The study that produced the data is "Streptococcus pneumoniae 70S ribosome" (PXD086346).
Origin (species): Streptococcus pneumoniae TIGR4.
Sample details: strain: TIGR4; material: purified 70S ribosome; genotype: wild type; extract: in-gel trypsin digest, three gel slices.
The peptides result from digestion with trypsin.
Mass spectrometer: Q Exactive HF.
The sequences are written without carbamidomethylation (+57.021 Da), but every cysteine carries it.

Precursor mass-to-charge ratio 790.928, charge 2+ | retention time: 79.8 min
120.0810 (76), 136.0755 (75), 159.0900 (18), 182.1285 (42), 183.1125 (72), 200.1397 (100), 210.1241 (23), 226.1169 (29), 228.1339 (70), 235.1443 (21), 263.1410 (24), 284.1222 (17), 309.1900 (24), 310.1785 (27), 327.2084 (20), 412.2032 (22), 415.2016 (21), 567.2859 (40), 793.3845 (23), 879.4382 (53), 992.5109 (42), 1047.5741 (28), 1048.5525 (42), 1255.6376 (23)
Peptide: QVVYVISPQWFSK
Posterior probability: 90%
Modifications: none; Molecular formula: C77H113N17O19; Calculated monoisotopic mass: 1579.8399 Da; Explained intensity: 69%; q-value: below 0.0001; Protein match: Protein DltD (dltD, A0A0H2US53); Order not fixed by the main ion series: Q1-V2, Y4-V5, S7-Q9, W10-K13
Matched peaks: imm. F = 120.08, imm. Y = 136.08, imm. W = 159.09, a2 = 200.14, b2-H2O = 210.12, PQ internal = 226.12, b2 = 228.13, VY-CO internal = 235.14, VY internal = 263.14, b3-H2O = 309.19, b3-NH3 = 310.18, b3 = 327.21, y4 = 567.29, y7 = 879.44, y8 = 992.51